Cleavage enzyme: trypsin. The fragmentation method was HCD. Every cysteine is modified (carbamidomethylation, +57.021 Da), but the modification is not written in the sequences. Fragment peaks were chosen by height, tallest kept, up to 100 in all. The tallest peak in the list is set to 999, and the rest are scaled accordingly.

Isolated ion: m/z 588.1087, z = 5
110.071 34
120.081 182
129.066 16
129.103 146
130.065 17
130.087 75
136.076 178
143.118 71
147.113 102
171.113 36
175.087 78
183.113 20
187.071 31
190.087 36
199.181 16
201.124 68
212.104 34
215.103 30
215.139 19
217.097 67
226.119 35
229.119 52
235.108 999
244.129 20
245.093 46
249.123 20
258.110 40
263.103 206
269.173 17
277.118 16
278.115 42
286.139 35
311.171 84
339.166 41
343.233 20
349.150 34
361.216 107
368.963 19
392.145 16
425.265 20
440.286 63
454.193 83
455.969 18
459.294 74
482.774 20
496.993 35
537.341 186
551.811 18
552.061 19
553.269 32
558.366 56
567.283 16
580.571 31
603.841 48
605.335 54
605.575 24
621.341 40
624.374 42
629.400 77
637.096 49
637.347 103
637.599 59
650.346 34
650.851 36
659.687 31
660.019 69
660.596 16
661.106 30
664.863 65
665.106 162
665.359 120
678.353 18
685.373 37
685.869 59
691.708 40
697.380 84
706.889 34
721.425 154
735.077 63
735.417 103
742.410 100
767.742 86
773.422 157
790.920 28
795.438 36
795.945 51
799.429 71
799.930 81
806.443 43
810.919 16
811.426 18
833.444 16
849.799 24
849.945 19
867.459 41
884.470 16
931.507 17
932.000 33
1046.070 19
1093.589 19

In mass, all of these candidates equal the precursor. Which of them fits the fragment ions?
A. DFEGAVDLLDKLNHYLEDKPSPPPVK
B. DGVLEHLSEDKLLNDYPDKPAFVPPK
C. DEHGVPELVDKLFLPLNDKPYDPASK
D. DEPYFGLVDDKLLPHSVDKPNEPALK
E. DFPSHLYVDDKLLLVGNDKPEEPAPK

A fits best.

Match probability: 99%
Assigned peaks: 235.108 -> a(2), 263.103 -> b(2), 537.341 -> y(5), 120.081 -> immonium F, 136.076 -> immonium Y, 773.422 -> y(20)³⁺, 721.425 -> y(7), 129.103 -> y(1)-H2O, 361.216 -> y(7)²⁺, 735.417 -> y(19)³⁺+i, 147.113 -> y(1), 697.380 -> y(18)³⁺, 130.087 -> y(1)-NH3, 143.118 -> AV-CO internal, 660.019 -> y(17)³⁺+i, 201.124 -> DL-CO internal, 735.077 -> y(19)³⁺, 440.286 -> y(4), 685.869 -> y(12)²⁺+i, 229.119 -> DL internal, 603.841 -> y(11)²⁺, 245.093 -> b(2)-H2O, 806.443 -> y(21)³⁺, 624.374 -> y(6), 867.459 -> y(15)²⁺, 621.341 -> y(16)³⁺, 258.110 -> EGA internal, 685.373 -> y(12)²⁺, 171.113 -> AV internal, 286.139 -> AVD internal, 110.071 -> immonium H, 659.687 -> y(17)³⁺, 187.071 -> EG internal, 215.103 -> VD internal, 343.233 -> y(3), 249.123 -> FE-CO internal, 425.265 -> y(8)²⁺, 244.129 -> DK internal, 482.774 -> y(9)²⁺, 1093.589 -> y(10), 811.426 -> y(14)²⁺+i, 269.173 -> y(5)²⁺, 931.507 -> y(16)²⁺, 277.118 -> FE internal, 392.145 -> b(3), 129.066 -> GA internal, 810.919 -> y(14)²⁺